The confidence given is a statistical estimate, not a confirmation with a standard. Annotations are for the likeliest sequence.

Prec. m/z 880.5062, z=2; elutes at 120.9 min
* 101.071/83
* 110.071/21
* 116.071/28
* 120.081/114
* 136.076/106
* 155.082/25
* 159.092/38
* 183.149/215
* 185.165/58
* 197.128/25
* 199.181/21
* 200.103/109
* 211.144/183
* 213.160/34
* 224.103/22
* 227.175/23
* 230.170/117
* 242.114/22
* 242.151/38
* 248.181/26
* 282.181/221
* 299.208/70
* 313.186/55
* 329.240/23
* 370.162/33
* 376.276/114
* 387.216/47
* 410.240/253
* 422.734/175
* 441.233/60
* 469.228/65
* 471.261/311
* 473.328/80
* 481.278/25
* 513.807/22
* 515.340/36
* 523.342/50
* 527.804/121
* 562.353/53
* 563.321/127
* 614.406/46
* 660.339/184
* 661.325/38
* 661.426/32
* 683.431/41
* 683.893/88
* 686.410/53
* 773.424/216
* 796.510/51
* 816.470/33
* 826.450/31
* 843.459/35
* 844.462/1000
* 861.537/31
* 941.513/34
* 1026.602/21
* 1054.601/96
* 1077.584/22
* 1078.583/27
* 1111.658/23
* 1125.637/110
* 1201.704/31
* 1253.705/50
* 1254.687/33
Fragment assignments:
b1 +(tmt)-V 329.24
b4 +ESD 660.34
b5 +I 773.42
b6 +A 844.46
b7 +P 941.51
b8 +I 1054.60
b9 +A 1125.64
b10 +Q 1253.71
b6-H2O 826.45
a6 816.47
a8 1026.60
int IAP 282.18
int IAQ 313.19
int PIAQ 410.24
imm. Q 101.07
imm. Y 136.08
whole tag 230.17
ID: (tmt)-VESDIAPIAQLLVY 0.99
Calculated monoisotopic mass: 1758.9970 Da
Explained intensity: 47%
Protein: Pregnancy zone protein (LOC506828, F1MJK3)
Observed mass: 1758.998 Da
Termini: one end was not made by the enzyme
Order not shown by the fragments: E2-D4, L11-Y14

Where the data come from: Sample origin: Bos taurus. The study asked whether the serum proteome of dairy cows reveals biomarkers of retained placenta. Serum collected 12-24 h after calving from 9 cows with retained placenta and 6 with physiologic puerperium was compared by TMT-labelled LC-MS/MS, with each run holding five samples plus a pooled internal standard. The sample: material: serum; time: 12-24 h after calving; mixed groups: retained placenta and physiologic puerperium samples plus pooled internal standard. Protein digestion was performed with trypsin. For these measurements the instrument was Q Exactive.